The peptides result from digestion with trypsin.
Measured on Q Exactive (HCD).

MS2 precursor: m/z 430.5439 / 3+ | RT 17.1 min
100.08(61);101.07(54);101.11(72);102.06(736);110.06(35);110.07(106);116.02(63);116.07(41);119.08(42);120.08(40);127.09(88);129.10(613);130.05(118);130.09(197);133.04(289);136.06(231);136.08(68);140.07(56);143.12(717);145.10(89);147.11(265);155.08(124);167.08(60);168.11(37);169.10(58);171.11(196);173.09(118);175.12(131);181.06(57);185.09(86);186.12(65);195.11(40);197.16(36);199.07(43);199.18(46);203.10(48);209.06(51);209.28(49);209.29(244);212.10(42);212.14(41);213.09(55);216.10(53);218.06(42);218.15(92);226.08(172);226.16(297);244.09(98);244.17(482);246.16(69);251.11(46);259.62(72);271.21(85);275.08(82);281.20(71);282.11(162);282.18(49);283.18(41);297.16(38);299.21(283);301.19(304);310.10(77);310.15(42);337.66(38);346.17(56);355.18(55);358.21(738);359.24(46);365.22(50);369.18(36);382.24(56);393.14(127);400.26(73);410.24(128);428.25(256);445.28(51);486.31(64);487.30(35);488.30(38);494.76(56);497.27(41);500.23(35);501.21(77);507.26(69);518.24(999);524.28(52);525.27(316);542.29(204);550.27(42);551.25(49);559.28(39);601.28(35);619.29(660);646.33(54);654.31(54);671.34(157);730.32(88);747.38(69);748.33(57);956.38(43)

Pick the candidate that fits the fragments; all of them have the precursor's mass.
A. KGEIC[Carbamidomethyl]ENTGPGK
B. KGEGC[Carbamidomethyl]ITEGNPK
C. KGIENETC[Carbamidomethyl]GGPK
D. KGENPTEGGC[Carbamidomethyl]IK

Choose C, KGIENETC[Carbamidomethyl]GGPK.

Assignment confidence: 0.99
Identified fragments: a(1) = 101.11, immonium E = 102.06, int. GP-CO = 127.09, y(1)-H2O = 129.10, y(1)-NH3 = 130.09, immonium C(cam) = 133.04, int. GI-CO = 143.12, y(1) = 147.11, int. GP = 155.08, b(2)-H2O = 168.11, b(2)-NH3 = 169.10, int. GI = 171.11, b(2) = 186.12, int. GGP = 212.10, int. EN-CO = 216.10, int. C[Carbamidomethyl]G = 218.06, int. EN-H2O = 226.08, y(2)-H2O = 226.16, int. EN = 244.09, y(2) = 244.17, y(5)-NH3++ = 251.11, y(5)++ = 259.62, a(3) = 271.21, int. C[Carbamidomethyl]GG = 275.08, b(3)-H2O = 281.20, b(3)-NH3 = 282.18, y(3)-H2O = 283.18, b(3) = 299.21, y(3) = 301.19, y(6)++ = 310.15, y(4) = 358.21, a(4) = 400.26, b(4)-H2O = 410.24, b(4) = 428.25, y(5)-NH3 = 501.21, y(5) = 518.24, b(5)-H2O = 524.28, b(5)-NH3 = 525.27, b(5) = 542.29, y(6)-H2O = 601.28, y(6) = 619.29, b(6)-NH3 = 654.31, b(6) = 671.34, y(7)-H2O = 730.32, y(7) = 748.33